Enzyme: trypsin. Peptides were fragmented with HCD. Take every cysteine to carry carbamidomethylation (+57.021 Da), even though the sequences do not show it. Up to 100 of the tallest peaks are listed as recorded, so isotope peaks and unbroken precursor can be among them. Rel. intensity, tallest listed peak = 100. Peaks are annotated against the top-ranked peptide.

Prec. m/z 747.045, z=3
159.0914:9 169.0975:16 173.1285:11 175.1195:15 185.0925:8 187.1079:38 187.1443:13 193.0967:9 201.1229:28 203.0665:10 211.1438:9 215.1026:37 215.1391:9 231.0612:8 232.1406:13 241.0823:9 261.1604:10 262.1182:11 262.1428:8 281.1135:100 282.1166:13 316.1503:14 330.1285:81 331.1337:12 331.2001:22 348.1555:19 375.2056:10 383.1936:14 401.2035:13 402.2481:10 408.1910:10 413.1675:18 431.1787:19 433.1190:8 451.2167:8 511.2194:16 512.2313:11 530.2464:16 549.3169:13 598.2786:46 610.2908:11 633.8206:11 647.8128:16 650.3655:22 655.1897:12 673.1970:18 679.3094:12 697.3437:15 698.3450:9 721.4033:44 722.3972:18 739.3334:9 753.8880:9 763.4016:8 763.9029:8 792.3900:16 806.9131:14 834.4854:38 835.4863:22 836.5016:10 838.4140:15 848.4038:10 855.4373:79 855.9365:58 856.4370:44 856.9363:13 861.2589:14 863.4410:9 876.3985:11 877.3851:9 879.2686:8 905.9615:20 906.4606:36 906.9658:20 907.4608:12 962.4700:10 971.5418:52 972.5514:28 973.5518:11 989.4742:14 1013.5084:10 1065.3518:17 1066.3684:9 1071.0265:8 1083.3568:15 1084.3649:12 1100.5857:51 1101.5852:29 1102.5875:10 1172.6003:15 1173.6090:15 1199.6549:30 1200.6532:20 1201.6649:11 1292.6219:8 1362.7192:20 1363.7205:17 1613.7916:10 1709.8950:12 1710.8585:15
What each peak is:
175.1195	y1 +R
232.1406	y2 +G
402.2481	y4 +AV
549.3169	y5 +F
650.3655	y6 +T
721.4033	y7 +A
834.4854	y8 +L
971.5418	y9 +H
1100.5857	y10 +E
1199.6549	y11 +V
1362.7192	y12 +Y
763.4016	y13 2+ +Y
806.9131	y14 2+ +S
855.4373	y15 2+ +P
905.9615	y16 2+ +T
215.1026	b2 +VD
330.1285	b3 +D
530.2464	b5 +VT
877.3851	b8 +PSY
512.2313	b5-H2O
187.1079	a2
316.1503	internal DVT
348.1555	internal PSY
375.2056	internal FAVG
431.1787	internal DDVT
511.2194	internal PSYY
610.2908	internal PSYYV
739.3334	internal PSYYVE
331.1337	b3 isotope
763.9029	y13 2+ isotope
835.4863	y8 isotope
855.9365	y15 2+ isotope
856.4370	y15 2+ 2nd isotope
856.9363	y15 2+ 3rd isotope
906.4606	y16 2+ isotope
906.9658	y16 2+ 2nd isotope
907.4608	y16 2+ 3rd isotope
972.5514	y9 isotope
973.5518	y9 2nd isotope
1101.5852	y10 isotope
1102.5875	y10 2nd isotope
1200.6532	y11 isotope
1201.6649	y11 2nd isotope
1363.7205	y12 isotope
Best match: VDDVTPSYYVEHLATFAVGR
Conf.: fairly high
Alternatives: none
Molecular formula: C102H151N25O32 | Monoisotopic mass: 2238.0957 Da | Intensity explained: 57% | Precursor neutral mass: 2238.113 Da | Order not fixed by the main ion series: V1-D2, A17-V18